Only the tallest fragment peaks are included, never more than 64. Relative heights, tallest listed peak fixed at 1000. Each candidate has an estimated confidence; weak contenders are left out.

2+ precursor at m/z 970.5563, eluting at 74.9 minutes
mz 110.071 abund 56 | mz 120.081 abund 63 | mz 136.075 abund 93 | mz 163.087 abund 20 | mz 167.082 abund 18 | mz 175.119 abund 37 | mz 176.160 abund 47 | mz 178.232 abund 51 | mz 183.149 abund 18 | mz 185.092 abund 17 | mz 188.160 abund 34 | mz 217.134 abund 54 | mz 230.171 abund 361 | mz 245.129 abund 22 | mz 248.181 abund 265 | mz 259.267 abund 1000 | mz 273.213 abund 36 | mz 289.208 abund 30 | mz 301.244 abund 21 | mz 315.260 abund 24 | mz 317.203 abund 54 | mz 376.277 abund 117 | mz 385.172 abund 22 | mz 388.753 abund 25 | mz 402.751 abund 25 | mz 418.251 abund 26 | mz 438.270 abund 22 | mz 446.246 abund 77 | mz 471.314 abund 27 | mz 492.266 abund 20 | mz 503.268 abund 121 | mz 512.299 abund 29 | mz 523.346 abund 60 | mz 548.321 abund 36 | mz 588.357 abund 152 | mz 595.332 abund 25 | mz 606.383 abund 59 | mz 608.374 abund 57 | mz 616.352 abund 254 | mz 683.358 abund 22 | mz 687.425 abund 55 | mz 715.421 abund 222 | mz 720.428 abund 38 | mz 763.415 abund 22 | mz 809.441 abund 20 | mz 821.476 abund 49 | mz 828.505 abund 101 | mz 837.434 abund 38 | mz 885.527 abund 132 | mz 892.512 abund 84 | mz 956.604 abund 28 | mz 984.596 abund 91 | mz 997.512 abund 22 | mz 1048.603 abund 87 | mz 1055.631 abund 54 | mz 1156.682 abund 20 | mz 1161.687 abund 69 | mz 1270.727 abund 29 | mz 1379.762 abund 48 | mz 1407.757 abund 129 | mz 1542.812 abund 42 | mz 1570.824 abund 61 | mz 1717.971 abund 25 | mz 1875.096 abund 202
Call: (tmt)-SEGLVLGVATNM(ox)FK(tmt)
Estimated probability: 0.90
Mods: a TMT 6/10/11-plex tag on the N-terminus, oxidation on M12 and a TMT 6/10/11-plex tag on K14
Chemical formula: C81[13C]8H148N18[15N]2O25S
Calculated mass: 1939.0854 Da
Cleavages seen: 13 of 13
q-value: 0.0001
Protein: Stage V sporulation protein AC (spoVAC, P40868)
Residues: 109-122
Organism: Bacillus subtilis
Neutral mass: 1939.098 Da
Order not shown by the fragments: none
Fragment matches:
m/z 120.081: imm. F
m/z 230.171: cleaved tag
m/z 289.208: a1
m/z 317.203: b1
m/z 376.277: y1
m/z 418.251: a2
m/z 446.246: b2
m/z 503.268: b3
m/z 523.346: y2
m/z 588.357: a4
m/z 606.383: y3-CH4SO
m/z 616.352: b4
m/z 687.425: a5
m/z 715.421: b5
m/z 720.428: y4-CH4SO
m/z 821.476: y5-CH4SO
m/z 828.505: b6
m/z 885.527: b7
m/z 892.512: y6-CH4SO
m/z 956.604: a8
m/z 984.596: b8
m/z 1048.603: y8-CH4SO
m/z 1055.631: b9
m/z 1156.682: b10
m/z 1161.687: y9-CH4SO
m/z 1270.727: b11

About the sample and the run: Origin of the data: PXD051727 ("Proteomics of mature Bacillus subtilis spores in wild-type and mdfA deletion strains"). Sample: Bacillus subtilis PY79. The sample: strain: PY79; material: mature spores; extract: high pH reversed-phase peptide fraction; fraction: 6. The proteins were cleaved with trypsin. The mass spectrometer used for acquisition was Orbitrap Fusion.